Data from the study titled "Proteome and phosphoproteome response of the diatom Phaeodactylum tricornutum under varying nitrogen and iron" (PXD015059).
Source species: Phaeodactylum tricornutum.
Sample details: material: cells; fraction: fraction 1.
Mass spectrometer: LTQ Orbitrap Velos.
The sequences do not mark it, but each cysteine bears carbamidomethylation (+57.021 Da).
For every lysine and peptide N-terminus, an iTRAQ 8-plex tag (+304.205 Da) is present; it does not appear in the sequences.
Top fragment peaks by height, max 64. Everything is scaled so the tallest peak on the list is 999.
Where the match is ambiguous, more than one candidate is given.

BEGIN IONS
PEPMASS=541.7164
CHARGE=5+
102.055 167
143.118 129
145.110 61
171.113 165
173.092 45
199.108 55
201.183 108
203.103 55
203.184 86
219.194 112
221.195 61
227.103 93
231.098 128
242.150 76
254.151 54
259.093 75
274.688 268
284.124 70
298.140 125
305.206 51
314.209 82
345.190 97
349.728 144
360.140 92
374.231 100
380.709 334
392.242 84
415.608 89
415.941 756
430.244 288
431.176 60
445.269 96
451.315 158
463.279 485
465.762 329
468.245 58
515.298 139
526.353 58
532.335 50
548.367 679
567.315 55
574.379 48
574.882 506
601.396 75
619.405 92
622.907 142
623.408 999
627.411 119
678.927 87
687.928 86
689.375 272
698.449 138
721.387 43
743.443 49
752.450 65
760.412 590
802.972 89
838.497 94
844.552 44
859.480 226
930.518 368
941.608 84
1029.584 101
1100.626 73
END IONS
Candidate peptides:
- SAPEAVAVATEEPPKAPK, high
Formula: C100[13C]21H202N29[15N]3O36; Precursor error: -4.4 ppm; Residues whose order the peaks leave open: P3-E4
Assigned peaks: y1 (451.315), y2 (548.367), y2++ (274.688), y3 (619.405), y4++ (526.353), y5++ (574.882), y6++ (623.408), y6+++ (415.941), y7++ (687.928), y8++ (752.450), y9++ (802.972), y10++ (838.497), b1 (392.242), b2 (463.279), b4 (689.375), b5 (760.412), b6 (859.480), b7 (930.518), b8 (1029.584), b9 (1100.626), y3-H2O (601.396), y7-H2O++ (678.927), y8-H2O++ (743.443), b2-H2O (445.269), a3 (532.335), int. AV-CO (143.118), int. AV (171.113), int. AT (173.092), int. PE-CO (199.108), int. TE-CO (203.103), int. PE (227.103), int. TE (231.098), int. AVA (242.150), int. EE (259.093), int. APE (298.140), int. TEE (360.140), int. ATEE (431.176), int. PEAVA (468.245), int. PEAVAV (567.315), int. PPK (627.411), int. PPKA (698.449), E immonium (102.055)